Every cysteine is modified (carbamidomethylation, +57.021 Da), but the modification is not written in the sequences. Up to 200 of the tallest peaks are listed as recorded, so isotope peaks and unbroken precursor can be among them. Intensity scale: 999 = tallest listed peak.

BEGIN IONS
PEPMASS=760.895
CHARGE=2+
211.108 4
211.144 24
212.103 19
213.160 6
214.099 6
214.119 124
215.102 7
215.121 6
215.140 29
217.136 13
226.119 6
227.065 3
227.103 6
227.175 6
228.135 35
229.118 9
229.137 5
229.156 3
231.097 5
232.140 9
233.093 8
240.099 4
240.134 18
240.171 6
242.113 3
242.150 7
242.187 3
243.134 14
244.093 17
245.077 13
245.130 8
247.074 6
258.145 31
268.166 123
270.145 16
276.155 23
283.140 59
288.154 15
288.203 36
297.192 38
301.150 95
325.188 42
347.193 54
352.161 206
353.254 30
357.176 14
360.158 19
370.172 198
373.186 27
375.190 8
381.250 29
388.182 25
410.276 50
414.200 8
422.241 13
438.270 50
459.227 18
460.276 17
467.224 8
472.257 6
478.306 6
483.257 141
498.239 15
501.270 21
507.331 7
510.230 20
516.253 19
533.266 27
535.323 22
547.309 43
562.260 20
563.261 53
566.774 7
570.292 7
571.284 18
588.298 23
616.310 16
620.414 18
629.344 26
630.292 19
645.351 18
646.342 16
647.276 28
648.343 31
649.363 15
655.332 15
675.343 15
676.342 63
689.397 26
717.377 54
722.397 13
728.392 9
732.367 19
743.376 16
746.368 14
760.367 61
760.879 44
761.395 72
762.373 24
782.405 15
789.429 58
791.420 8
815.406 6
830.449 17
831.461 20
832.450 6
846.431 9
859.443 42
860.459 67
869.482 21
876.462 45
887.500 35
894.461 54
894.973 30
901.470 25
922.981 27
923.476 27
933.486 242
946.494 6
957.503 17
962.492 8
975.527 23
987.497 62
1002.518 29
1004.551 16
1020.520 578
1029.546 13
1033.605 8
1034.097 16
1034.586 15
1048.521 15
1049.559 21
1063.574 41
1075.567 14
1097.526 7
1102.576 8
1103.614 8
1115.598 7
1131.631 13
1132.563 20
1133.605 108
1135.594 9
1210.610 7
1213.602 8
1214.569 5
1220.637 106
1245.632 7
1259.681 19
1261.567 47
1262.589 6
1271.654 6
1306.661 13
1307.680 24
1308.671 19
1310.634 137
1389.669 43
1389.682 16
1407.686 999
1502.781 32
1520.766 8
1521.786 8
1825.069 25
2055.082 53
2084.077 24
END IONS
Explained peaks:
ion	m/z
b2	214.119
b2+i	215.121
y2-H2O	258.145
internal-LSS-H2O	270.145
y2	276.155
b3-H2O	283.140
internal-LSS	288.154
b3	301.150
y3	347.193
b4-H2O	370.172
internal-SSIS	375.190
b4	388.182
y4	460.276
b5-H2O	483.257
b5	501.270
y5	547.309
b6-H2O	570.292
b6	588.298
y8-NH3	859.443
y8	876.462
y9	933.486
y10-H2O	1002.518
y10	1020.520
y11-H2O	1115.598
y11	1133.605
y12	1220.637
b13	1245.632
y13	1307.680
Match: [Carbamyl]-GLSSISGDITSLAEK
Assignment confidence: good, 85%
Modified residues: carbamylation on the N-terminus
Formula: C63H109N17O26
Explained intensity: 34%
Bond coverage: 10 of 14
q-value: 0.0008

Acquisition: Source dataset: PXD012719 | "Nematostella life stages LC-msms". Species: Nematostella vectensis. The digestion used trypsin. Acquisition was done on Q Exactive. Peaks come from MaxQuant's processed lists, in which most multiply charged fragments are given as 1+.